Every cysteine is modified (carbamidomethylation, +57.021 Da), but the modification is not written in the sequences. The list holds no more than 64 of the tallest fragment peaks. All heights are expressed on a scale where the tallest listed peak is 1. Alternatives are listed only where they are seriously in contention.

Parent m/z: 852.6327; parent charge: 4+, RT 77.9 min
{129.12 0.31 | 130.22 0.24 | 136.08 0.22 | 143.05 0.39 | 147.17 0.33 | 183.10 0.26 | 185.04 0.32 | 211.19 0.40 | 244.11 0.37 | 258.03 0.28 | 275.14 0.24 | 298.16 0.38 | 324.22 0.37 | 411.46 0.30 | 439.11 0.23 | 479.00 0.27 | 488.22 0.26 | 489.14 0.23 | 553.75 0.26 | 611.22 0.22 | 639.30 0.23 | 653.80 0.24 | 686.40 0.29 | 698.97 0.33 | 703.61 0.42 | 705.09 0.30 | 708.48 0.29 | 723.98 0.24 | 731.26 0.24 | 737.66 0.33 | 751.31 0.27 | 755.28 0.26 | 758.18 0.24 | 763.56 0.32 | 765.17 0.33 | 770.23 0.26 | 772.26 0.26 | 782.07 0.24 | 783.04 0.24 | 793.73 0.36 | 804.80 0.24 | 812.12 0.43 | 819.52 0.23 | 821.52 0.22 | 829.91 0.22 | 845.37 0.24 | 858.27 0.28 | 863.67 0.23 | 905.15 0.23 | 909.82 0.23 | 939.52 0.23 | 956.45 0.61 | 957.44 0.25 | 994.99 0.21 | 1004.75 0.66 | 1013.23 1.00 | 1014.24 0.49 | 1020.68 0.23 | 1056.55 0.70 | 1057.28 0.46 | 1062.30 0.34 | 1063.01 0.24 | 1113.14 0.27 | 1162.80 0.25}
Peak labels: [(147.17, "y1"), (488.22, "y4"), (731.26, "y6"), (956.45, "y8"), (479.00, "y8++"), (1062.30, "y18++"), (708.48, "y18+++"), (737.66, "y19+++"), (845.37, "y22+++"), (143.05, "b2"), (258.03, "b3"), (129.12, "y1-H2O"), (939.52, "y8-NH3"), (439.11, "b5-H2O"), (770.23, "b8-H2O"), (858.27, "b9-NH3"), (1013.23, "y17++ or y18-H3PO4++"), (1056.55, "y19-H3PO4++ or y29-H3PO4+++"), (1113.14, "y20-H3PO4++ or y30+++"), (957.44, "y8 iso1")]
Sequence: AADQADESSPLLSPSNS(ph)NHPSEHPQQDLNNK - 0.50; alternatively AADQADESSPLLSPS(ph)NSNHPSEHPQQDLNNK - 0.25; alternatively AADQADESSPLLS(ph)PSNSNHPSEHPQQDLNNK - 0.15; alternatively AADQADESSPLLSPSNSNHPS(ph)EHPQQDLNNK - 0.10
Localization is not certain.
Protein match: Protein MAM3 (MAM3, Q12296); Protein positions: 427-457; Observed mass: 3406.502 Da

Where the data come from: Species sampled: Saccharomyces cerevisiae. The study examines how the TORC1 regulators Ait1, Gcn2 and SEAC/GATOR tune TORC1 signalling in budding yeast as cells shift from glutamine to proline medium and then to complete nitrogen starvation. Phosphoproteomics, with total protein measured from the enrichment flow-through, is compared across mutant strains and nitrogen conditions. The protease used was trypsin. The spectra were recorded on Orbitrap Fusion Lumos. MS2 resolution: low (0.5 m/z tolerance).